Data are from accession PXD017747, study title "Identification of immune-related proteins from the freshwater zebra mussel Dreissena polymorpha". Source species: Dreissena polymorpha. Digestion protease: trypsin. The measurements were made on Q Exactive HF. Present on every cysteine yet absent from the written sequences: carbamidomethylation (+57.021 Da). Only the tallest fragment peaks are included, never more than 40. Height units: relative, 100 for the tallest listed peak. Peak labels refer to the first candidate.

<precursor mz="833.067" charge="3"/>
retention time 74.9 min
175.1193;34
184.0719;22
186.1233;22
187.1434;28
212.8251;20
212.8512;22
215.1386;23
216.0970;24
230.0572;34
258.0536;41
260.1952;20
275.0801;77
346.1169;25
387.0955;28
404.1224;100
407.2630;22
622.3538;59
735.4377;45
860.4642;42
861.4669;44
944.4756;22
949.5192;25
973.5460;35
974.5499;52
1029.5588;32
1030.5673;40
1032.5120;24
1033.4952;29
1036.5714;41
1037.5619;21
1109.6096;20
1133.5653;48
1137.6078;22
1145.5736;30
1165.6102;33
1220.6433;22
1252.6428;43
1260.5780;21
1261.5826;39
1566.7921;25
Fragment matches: y2 +LK = 260.1952, y3 +F = 407.2630, y5 +SQ = 622.3538, y6 +L = 735.4377, y8 +DV = 949.5192, y9 +S = 1036.5714, y10 +E = 1165.6102, y11 +S = 1252.6428, y15 = 1566.7921, b2 +CN = 275.0801, b3 +E = 404.1224, b2-NH3 = 258.0536, b3-NH3 = 387.0955, int(GK) = 186.1233, int(SQ) = 216.0970
Top candidate: CNEINDGKGGSLSESDVLSQFLK 99%
Mods: only the fixed ones
Calculated mass: 2496.1802 Da
Intensity explained: 45%
Cleavages seen: 11 of 22